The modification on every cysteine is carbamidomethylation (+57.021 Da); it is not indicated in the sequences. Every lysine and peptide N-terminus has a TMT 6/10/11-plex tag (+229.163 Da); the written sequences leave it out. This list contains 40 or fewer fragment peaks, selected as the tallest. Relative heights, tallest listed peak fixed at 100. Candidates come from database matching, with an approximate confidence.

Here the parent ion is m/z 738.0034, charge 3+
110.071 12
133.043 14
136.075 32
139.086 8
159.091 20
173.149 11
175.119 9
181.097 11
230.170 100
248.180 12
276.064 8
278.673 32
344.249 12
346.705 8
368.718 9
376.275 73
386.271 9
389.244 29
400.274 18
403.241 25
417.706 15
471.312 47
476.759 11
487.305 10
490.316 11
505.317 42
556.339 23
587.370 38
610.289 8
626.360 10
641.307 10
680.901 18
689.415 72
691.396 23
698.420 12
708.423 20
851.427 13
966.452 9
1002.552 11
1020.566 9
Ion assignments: 376.28 y1 +K, 505.32 y2 +E, 691.40 y3 +W, 851.43 y4 +C, 966.45 y5 +D, 386.27 b1 +R, 487.31 y2-H2O, 556.34 b3-H3PO4, 278.67 b3-H3PO4 2+, 417.71 b5-H2O 2+, 133.04 imm C(cam), 136.08 imm Y, 159.09 imm W, 230.17 intact tag
Proposed peptide: RTS(+79.97)PTAYCDCWEK (85%); else RT(+79.97)SPTAYCDCWEK (10%)
The doubt is over which residue is modified.
PTMs: phosphorylation on S3 | Chemical formula: C86[13C]8H145N22[15N]2O31PS2 | Calculated mass: 2210.9896 Da | Error: -0.5 ppm | Bond coverage: 6 of 12 | Source protein: E3 ubiquitin-protein ligase UBR5 (UBR5, O95071)

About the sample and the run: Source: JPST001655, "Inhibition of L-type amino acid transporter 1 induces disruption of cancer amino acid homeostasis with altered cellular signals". Organism(s): Homo sapiens. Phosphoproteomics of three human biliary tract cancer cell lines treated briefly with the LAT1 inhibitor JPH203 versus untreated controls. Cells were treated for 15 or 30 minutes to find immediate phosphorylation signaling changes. Recorded for this sample: material: biliary tract cancer cells; strain: KKU-100; time: 15 min; extract: Fe(III)-IMAC phosphopeptide enrichment. The proteins underwent trypsin digestion. The peptides were measured on Q Exactive.